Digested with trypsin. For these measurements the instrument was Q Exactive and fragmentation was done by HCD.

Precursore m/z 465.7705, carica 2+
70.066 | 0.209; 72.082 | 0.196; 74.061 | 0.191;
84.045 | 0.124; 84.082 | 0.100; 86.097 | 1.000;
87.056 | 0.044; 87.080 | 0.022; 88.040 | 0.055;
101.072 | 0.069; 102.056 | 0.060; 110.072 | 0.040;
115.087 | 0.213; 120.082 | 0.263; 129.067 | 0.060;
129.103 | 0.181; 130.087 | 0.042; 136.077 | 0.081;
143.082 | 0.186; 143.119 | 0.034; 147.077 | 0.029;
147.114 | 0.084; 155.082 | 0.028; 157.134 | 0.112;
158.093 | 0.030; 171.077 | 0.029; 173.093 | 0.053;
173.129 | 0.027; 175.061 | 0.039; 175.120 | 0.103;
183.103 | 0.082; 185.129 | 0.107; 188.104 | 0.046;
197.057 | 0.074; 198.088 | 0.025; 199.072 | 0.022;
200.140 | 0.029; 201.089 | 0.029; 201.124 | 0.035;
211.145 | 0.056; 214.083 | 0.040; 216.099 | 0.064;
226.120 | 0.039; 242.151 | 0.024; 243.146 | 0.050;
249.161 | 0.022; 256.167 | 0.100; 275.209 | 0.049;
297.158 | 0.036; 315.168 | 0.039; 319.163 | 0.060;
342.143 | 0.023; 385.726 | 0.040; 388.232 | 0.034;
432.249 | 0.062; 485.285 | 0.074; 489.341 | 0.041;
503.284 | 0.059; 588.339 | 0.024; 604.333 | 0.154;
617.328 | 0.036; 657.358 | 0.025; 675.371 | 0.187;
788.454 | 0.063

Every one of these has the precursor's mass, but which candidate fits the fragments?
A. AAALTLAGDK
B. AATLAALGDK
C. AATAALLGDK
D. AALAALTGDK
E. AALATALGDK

Option E.

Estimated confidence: near certain
Fragment annotation: imm. L/I (86.10), a2 (115.09), imm. T (74.06), y7 (675.37), b2 (143.08), y1-H2O (129.10), y6 (604.33), int. AL-CO (157.13), int. AL (185.13), imm. K-NH3 (84.08), b3 (256.17), y1 (147.11), y8 (788.45), y4 (432.25), y3 (319.16), y5 (503.28), imm. D (88.04), int. AT (173.09), y1-NH3 (130.09), y8-H2O²⁺ (385.73), int. AT-H2O (155.08), y7-H2O (657.36), int. ALG (242.15)